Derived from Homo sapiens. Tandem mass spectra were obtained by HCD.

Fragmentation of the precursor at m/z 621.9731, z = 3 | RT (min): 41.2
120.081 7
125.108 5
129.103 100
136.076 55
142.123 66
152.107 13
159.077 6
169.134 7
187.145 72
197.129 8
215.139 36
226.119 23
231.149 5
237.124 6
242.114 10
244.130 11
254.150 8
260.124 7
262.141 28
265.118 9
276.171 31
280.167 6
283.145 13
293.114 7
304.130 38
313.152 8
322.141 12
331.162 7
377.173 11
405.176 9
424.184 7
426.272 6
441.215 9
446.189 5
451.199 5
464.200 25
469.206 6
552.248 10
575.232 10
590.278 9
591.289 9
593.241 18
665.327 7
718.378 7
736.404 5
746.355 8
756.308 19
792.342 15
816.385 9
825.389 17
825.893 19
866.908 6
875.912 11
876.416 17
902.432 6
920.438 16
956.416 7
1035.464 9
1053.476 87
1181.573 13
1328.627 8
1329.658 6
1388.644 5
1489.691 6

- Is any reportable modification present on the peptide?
  None.

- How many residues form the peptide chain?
  Residue count: 16.

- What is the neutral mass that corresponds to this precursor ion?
  In daltons, 1862.897, from (m/z − 1.00728) × 3.

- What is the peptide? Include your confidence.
  ITGTYFKPSLYESDKD
Conf.: 0.99
Next best: n/a

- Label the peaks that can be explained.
  1053.476 y9 | 187.145 a2 | 136.076 Imm-Y | 304.130 int. GTY-18 | 215.139 b2 | 276.171 int. FK | 262.141 y2 | 464.200 y4 | 756.308 y6 | 825.893 y14(2+) isotope | 593.241 y5 | 825.389 y14(2+) | 876.416 y15(2+) isotope | 1181.573 y10 | 322.141 int. GTY | 244.130 y2-18 | 875.912 y15(2+) | 242.114 int. TGT-18 | 575.232 y5-18 | 816.385 y14-18(2+) | 1035.464 y9-18 | 591.289 y10(2+) | 265.118 int. TY | 254.150 b3-18 | 1328.627 y11 | 197.129 b2-18 | 746.355 y12(2+) | 313.152 int. SDK-18 | 120.081 Imm-F | 956.416 y8 | 665.327 b6-18 | 293.114 int. YE | 260.124 int. TGT | 331.162 int. SDK | 866.908 y15-18(2+) | 159.077 int. TG | 469.206 int. GTYF | 426.272 int. KPSL | 237.124 int. TY-28 | 446.189 y4-18

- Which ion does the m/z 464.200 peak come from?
  The ion y4 accounts for m/z 464.200: the last 4 residues (SDKD), charge 1+.

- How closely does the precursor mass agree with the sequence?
  The calculated m/z equals 621.9719; accordingly, the error equals +2.0 ppm.

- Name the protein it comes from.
  Alsin (ALS2, Q96Q42), residues 1259 to 1274.

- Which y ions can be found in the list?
  y2, y4, y5, y6, y8, y9, y10, y11, y12, y14 and y15.